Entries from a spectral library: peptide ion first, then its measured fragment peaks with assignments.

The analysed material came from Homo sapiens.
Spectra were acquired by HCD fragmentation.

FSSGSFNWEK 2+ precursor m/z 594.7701
111.546,16
118.023,19
120.081,882 [Imm-F]
129.102,42 [y1-H2O]
135.214,22
146.721,22
147.113,140 [y1]
159.078,25
159.091,32 [Imm-W]
162.092,250
183.076,69
189.102,75
200.103,82
207.099,34
207.113,611 [a2]
217.097,145 [b2-H2O]
221.084,47
228.133,46
235.108,452 [b2]
267.120,436
267.157,37
271.713,31
285.010,79
303.202,35
304.129,41 [b3-H2O]
316.128,31 [internal-WE]
328.998,48
350.983,79
355.071,630
356.071,668
357.067,382
462.232,73 [y3]
468.715,251 [y8-H2O++]
576.277,143 [y4]
651.238,42
723.346,62 [y5]
724.351,83
745.376,39
768.423,80
799.601,43
810.379,147 [y6]
846.048,46
867.401,294 [y7]
936.417,46 [y8-H2O]
937.424,70
954.433,1000 [y8]
959.476,63
991.422,74
1041.451,295
1042.479,193
1051.412,47
Probability correct: 99%

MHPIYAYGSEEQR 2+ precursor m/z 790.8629
101.072,56 [Imm-Q]
102.056,20 [Imm-E]
104.053,34 [Imm-M]
110.072,226 [Imm-H]
112.087,32 [Imm-R-NH3]
120.081,40
129.103,317
130.086,78
133.043,31
136.076,121 [Imm-Y]
143.118,48
147.077,36
147.113,138
148.087,39
157.134,18
158.093,37 [y1-NH3]
166.061,225
169.134,33
171.113,32
175.119,233 [y1]
178.053,544
183.150,222 [internal-PI-CO]
193.109,33
196.091,91
201.124,52
210.026,44
211.144,145 [internal-PI]
215.140,49
221.105,62
222.948,28
226.119,19
229.118,66
229.156,39
232.076,38
233.131,59
240.135,19
241.112,222 [a2]
242.150,20
246.126,53
252.081,274
254.149,19
258.109,33 [internal-EQ]
258.146,31
260.162,31
260.197,81
263.113,35
269.107,964 [b2]
274.120,105
276.156,33
286.152,19 [y2-NH3]
300.156,160
303.114,31
303.179,115 [y2]
366.161,37 [b3]
369.177,30
371.193,164
374.209,89 [internal-PIY]
386.206,44
387.198,86
388.219,55
392.220,32
404.216,50
412.165,18
420.228,215
430.172,33
440.215,91
445.251,22
451.251,17
482.262,42
491.267,118
503.227,18
516.263,36
517.296,55
518.266,55
531.223,166
553.299,43
562.302,76
644.304,56
646.331,41
648.299,35 [y5]
656.809,33 [y11++]
675.386,61
705.316,117 [y6]
716.339,73 [y12-H2O++]
746.370,44
747.397,18
759.399,30
772.414,58
773.404,69
781.417,43
781.909,41
830.445,33
835.435,86
868.384,143 [y7]
939.420,173 [y8]
1056.530,19
1102.482,275 [y9]
1215.560,75 [y10]
1295.599,38 [y11-NH3]
1312.620,1000 [y11]
Probability correct: 99%

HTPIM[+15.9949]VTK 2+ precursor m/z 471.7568
102.054,28
110.071,934 [Imm-H]
113.131,24
120.081,31
129.102,333 [y1-H2O]
130.086,84 [y1-NH3]
136.075,65
138.065,27
143.564,27
147.112,193 [y1]
156.077,37
160.420,22
163.621,24
166.096,141
173.126,28
182.080,37
193.107,60
194.091,105
195.086,226
197.128,35
211.118,270 [a2]
211.141,38 [internal-PI]
221.105,41 [b2-H2O]
230.149,54 [y2-H2O]
239.113,1000 [b2]
248.159,184 [y2]
278.141,25
294.177,33
298.646,110 [b5++]
304.939,20
347.229,49 [y3]
355.647,25
358.178,176 [internal-PIM[+15.9949]]
389.692,33 [b7-H2O++]
398.702,53 [b7++]
400.212,93
406.719,27
409.729,28
418.958,22
421.190,31
421.255,29 [a4]
428.217,24
430.263,47 [y4-CH4SO]
430.751,422
439.755,163 [p-CH4SO++]
449.247,62 [b4]
450.893,30
452.398,22
453.743,58
457.245,96 [internal-PIM[+15.9949]V]
462.750,755 [p-H2O++]
494.260,99 [y4]
507.337,23
540.290,34
540.404,22
543.270,25
558.294,94 [internal-PIM[+15.9949]VT]
565.311,31
578.270,30 [b5-H2O]
596.282,93 [b5]
599.744,22
607.331,42
610.457,23
613.339,50
640.399,528 [y6-CH4SO]
649.342,44
677.338,61 [b6-H2O]
695.345,40 [b6]
704.398,778 [y6]
714.393,34
741.453,135
751.435,64
778.378,48 [b7-H2O]
805.445,195 [y7]
815.422,83
831.007,23
856.988,25
897.263,22
951.428,23
953.838,24
Probability correct: 99%

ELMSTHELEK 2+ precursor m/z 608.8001
110.072,90 [Imm-H]
129.066,60
129.103,210 [y1-H2O]
130.087,191 [y1-NH3]
141.066,66
147.114,219 [y1]
147.125,21
169.134,64
170.118,61
171.078,18
173.130,15
175.119,15
186.125,81
191.086,55 [internal-MS-CO]
197.129,318
201.070,51 [internal-MS-H2O]
215.140,1000 [a2]
217.138,23
219.081,44 [internal-MS]
221.104,14 [internal-TH-H2O]
225.124,156 [b2-H2O]
239.116,82 [internal-TH]
240.135,50
243.111,19
243.135,329 [b2]
249.099,64 [internal-HE-H2O]
258.146,146 [y2-H2O]
267.109,101 [internal-HE]
276.158,104 [y2]
280.167,14
284.108,18
288.204,26
326.147,20 [internal-STH]
328.176,15 [y5++]
342.179,19
348.172,20
356.166,185 [b3-H2O]
362.186,80 [internal-HEL-H2O]
368.157,87 [internal-THE]
369.695,25 [y6-H2O++]
378.701,49 [y6++]
380.196,51 [internal-HEL]
389.242,165 [y3]
422.214,92 [y7++]
425.190,15
427.198,20
439.179,15
443.194,19 [b4-H2O]
455.192,181 [internal-STHE]
457.190,19 [internal-MSTH]
467.272,19
469.731,17
478.729,17 [y8-H2O++]
481.242,52 [internal-THEL]
487.736,129 [y8++]
491.227,18
500.274,97 [y4-H2O]
509.239,93 [internal-HELE]
518.287,179 [y4]
527.247,22
540.278,15
544.271,14
550.266,18
568.283,117
569.279,15
586.231,135
590.789,19
592.280,20
599.797,139 [p-H2O++]
635.302,21
637.339,45 [y5-H2O]
653.316,25
655.344,271 [y5]
663.298,82
671.322,21 [a6]
679.309,17
681.308,129 [b6-H2O]
697.319,166
699.320,157 [b6]
738.381,22 [y6-H2O]
746.355,15
756.391,279 [y6]
757.818,14
761.381,54
782.360,27
790.383,48
792.336,27
800.364,19 [a7]
810.347,281 [b7-H2O]
825.414,58 [y7-H2O]
828.359,174 [b7]
843.426,649 [y7]
874.469,26
923.435,91 [b8-H2O]
956.451,48 [y8-H2O]
974.467,469 [y8]
1002.535,21
1052.481,83 [b9-H2O]
1070.483,17 [b9]
1164.747,19
Probability correct: 99%